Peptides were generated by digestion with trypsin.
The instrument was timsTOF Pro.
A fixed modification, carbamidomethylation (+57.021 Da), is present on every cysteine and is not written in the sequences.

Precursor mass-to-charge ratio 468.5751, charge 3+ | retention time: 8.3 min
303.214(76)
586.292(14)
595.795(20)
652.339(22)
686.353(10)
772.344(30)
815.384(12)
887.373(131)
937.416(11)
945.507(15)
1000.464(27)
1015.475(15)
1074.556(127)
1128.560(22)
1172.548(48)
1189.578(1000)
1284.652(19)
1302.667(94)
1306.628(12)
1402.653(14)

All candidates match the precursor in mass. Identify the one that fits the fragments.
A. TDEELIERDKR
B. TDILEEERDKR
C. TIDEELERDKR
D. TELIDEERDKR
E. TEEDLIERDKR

Option C, TIDEELERDKR. Series b and y, matched ions: 2 for A, 3 for B, 5 for C, 2 for D and 2 for E.

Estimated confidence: very high
Fragment matches: 303.21 is y2, 586.29 is y9-H2O 2+, 686.35 is y5-NH3, 945.51 is y7, 1074.56 is y8, 1172.55 is y9-NH3, 1189.58 is y9, 1284.65 is y10-H2O, 1302.67 is y10